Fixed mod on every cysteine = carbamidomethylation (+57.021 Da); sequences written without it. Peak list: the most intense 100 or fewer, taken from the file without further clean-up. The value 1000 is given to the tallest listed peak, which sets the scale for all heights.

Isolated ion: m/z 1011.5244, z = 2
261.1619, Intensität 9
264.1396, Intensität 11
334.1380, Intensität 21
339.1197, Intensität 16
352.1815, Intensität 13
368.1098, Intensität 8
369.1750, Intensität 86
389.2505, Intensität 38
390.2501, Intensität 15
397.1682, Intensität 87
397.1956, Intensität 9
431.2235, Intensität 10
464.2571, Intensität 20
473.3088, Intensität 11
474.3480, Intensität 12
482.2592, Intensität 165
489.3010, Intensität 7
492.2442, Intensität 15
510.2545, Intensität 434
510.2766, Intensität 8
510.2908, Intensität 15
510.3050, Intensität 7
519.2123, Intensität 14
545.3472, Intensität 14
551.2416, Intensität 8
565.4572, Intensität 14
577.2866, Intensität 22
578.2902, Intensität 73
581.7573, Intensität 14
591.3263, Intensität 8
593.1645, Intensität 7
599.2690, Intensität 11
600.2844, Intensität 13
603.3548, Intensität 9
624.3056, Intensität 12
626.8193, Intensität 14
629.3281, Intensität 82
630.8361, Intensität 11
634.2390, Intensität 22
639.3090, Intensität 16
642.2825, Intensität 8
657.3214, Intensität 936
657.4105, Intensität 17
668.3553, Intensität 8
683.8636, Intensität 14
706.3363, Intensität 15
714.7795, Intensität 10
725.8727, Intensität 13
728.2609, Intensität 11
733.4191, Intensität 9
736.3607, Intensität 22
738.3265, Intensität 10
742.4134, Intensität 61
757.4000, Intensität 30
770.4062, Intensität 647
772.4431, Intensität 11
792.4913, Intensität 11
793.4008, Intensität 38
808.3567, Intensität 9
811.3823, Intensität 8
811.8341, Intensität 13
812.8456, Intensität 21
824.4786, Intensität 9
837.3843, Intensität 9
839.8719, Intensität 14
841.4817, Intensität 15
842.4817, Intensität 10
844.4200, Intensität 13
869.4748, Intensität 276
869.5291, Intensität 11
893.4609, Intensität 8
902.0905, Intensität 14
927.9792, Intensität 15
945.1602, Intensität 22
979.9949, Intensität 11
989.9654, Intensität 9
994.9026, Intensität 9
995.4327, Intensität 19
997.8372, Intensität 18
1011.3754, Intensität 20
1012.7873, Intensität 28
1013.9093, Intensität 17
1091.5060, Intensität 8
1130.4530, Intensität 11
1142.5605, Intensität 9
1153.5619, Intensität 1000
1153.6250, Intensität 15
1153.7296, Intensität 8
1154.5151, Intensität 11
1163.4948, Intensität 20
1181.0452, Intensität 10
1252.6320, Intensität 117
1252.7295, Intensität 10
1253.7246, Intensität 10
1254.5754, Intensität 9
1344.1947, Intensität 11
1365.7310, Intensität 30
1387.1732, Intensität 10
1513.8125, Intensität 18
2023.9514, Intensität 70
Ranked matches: {"[-17.0265]-QGDLIFLVPYTSCGVTIR": 0.90}
PTMs: cyclisation to pyroglutamate on the N-terminus | Formula: C92H144N22O27S | Calculated monoisotopic mass: 2021.0292 Da | Precursor error: +2.5 ppm | Intensity explained: 78% | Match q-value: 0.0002 | Observed mass: 2021.034 Da
Fragment matches:
369.18  a4
389.25  y3
390.25  y3 isotope
397.17  b4
473.31  internal IFLV
482.26  a5
492.24  b5-H2O
510.25  b5
577.29  y10++
626.82  y11++
629.33  a6
639.31  b6-H2O
657.32  b6
742.41  a7
770.41  b7
841.48  a8
842.48  a8 isotope
869.47  b8
1153.56  y10
1252.63  y11
1365.73  y12

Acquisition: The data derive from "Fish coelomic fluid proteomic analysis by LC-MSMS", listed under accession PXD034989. Proteins were proteolysed with trypsin. The measurements were made on timsTOF Pro.